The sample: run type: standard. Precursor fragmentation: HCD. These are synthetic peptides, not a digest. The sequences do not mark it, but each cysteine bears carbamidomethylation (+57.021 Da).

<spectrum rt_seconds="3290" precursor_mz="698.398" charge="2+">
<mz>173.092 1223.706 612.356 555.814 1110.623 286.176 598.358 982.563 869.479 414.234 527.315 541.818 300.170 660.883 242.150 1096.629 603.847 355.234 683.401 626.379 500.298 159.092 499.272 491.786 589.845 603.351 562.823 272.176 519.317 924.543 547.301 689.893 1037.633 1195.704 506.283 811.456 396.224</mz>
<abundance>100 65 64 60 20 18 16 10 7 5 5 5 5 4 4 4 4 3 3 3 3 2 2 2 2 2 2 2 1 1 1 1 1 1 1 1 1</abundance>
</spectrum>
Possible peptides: {"LWARVGWIQLPG": "confident, 99%"}
Modified residues: none
Calculated mass: 1394.7823 Da
Order not shown by the fragments: L1-W2, A3-R4
Fragment assignments:
173.09: y2
286.18: y3
414.23: y4
1096.63: y10
300.17: b2
527.32: b4
626.38: b5
683.40: b6
869.48: b7
982.56: b8
491.79: b8++
1110.62: b9
555.81: b9++
1223.71: b10
612.36: b10++
660.88: b11++
396.22: y4-H2O
547.30: b9-NH3++
603.35: b10-H2O++
603.85: b10-NH3++
272.18: a2
1195.70: a10
689.89: precursor-NH3++
242.15: IQ internal
355.23: IQL internal
159.09: immonium W